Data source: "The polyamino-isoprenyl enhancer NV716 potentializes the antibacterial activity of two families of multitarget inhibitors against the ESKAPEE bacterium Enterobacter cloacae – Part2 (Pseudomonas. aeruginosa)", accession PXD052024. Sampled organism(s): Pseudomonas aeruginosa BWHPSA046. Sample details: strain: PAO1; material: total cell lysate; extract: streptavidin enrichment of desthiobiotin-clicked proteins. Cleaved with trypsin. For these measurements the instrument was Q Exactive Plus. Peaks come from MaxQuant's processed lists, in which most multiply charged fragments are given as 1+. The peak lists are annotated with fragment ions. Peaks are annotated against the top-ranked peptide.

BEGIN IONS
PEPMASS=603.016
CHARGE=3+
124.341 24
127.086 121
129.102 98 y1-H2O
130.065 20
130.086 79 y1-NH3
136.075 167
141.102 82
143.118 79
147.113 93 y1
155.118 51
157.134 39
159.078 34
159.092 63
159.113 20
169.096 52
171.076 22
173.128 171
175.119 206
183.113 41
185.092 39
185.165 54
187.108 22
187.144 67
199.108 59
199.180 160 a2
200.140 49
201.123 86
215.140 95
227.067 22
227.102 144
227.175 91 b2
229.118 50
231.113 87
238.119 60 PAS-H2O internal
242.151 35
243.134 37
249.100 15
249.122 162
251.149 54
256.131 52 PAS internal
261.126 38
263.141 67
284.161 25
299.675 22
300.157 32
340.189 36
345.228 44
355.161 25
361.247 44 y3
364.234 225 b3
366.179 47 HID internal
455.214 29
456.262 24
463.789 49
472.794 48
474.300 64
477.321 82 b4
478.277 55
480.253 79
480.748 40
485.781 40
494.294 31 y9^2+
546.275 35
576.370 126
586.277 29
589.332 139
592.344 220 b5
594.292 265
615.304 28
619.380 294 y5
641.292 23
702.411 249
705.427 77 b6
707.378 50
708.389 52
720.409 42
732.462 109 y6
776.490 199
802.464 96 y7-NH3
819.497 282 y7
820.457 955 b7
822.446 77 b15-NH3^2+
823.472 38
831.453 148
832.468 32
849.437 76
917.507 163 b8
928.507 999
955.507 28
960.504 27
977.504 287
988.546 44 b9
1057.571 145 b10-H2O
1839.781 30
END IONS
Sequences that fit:
1. IIHIDIDPASISK(carb)TIK [90%]
PTMs: carbamylation on K13; Elemental formula: C81H139N21O25; Calculated monoisotopic mass: 1806.0251 Da; Precursor neutral mass: 1806.026 Da; Order taken from the database: S12-K13, T14-I15